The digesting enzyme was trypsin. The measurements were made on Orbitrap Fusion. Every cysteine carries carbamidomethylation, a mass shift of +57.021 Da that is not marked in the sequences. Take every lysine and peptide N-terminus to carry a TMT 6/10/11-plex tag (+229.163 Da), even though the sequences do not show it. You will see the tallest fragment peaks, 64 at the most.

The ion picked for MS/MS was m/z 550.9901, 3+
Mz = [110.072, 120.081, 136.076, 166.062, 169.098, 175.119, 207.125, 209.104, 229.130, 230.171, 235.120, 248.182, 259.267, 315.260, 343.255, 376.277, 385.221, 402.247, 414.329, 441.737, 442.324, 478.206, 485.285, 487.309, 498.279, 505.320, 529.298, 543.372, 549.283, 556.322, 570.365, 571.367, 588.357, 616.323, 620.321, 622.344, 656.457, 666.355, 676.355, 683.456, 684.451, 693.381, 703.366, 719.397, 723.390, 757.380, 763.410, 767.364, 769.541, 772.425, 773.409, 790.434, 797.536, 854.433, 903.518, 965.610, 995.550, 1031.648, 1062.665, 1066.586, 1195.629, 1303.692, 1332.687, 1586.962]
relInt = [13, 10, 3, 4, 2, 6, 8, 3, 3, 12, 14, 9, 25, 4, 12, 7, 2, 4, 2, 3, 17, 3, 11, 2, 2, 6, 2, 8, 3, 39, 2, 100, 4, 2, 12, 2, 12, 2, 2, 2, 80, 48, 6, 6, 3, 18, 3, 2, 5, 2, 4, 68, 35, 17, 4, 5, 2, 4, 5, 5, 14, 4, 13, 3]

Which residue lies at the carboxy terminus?
Arginine, symbol R.

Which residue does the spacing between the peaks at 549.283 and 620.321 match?
Peak-to-peak difference 71.038; matches alanine (A), residue mass 71.037.

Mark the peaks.
Imm-H	110.07
y1+	175.12
internal PH-CO	207.13
internal HA	209.10
whole tag	230.17
internal PH	235.12
a1+	315.26
b1+	343.26
y3-NH3+	385.22
y3+	402.25
a2+	414.33
b2+	442.32
y4-CH4SO+	485.29
a3+	543.37
y4+	549.28
y5-CH4SO+	556.32
b3+	571.37
y5+	620.32
a4+	656.46
b4+	684.45
y6-CH4SO+	693.38
y6+	757.38
a5+	769.54
y7-CH4SO+	790.43
b5+	797.54
y7+	854.43
y8-CH4SO+	903.52
b7+	1031.65

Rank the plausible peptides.
LVELLPHAM[Oxidation]NLR, probability 99%

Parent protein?
Putative carbonic anhydrase YtiB (ytiB, O34872), residues 43 to 54.